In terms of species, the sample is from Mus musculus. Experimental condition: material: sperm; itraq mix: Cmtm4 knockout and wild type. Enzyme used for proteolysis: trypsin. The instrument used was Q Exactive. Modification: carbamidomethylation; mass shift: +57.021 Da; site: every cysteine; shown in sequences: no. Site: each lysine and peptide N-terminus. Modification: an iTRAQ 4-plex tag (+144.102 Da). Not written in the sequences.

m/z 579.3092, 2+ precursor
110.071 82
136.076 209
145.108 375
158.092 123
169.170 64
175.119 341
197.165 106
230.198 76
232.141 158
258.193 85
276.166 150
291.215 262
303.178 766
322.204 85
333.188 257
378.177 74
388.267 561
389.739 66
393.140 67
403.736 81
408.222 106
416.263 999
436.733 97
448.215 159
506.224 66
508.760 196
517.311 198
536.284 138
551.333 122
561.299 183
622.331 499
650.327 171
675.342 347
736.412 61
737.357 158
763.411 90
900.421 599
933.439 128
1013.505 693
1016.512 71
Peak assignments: 175.119 [y1 +R], 232.141 [y2 +G], 622.331 [y5 +NLY], 737.357 [y6 +D], 900.421 [y7 +Y], 258.193 [b1 +I], 536.284 [b3 +YD], 650.327 [b4 +N], 763.411 [b5 +L], 158.092 [y1-NH3], 378.177 [y3-NH3], 230.198 [a1], 393.140 [int YDN], 506.224 [int YDNL], 136.076 [imm. Y], 145.108 [cleaved tag]
Best hit: IYDNLYGR 0.99
Modified residues: only the fixed ones
Molecular formula: C50[13C]3H80N13[15N]O15
Monoisotopic mass: 1156.5999 Da
Bond coverage: 7 of 7
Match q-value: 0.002
From protein: Phosphatidylinositol-glycan-specific phospholipase D (Gpld1, O70362)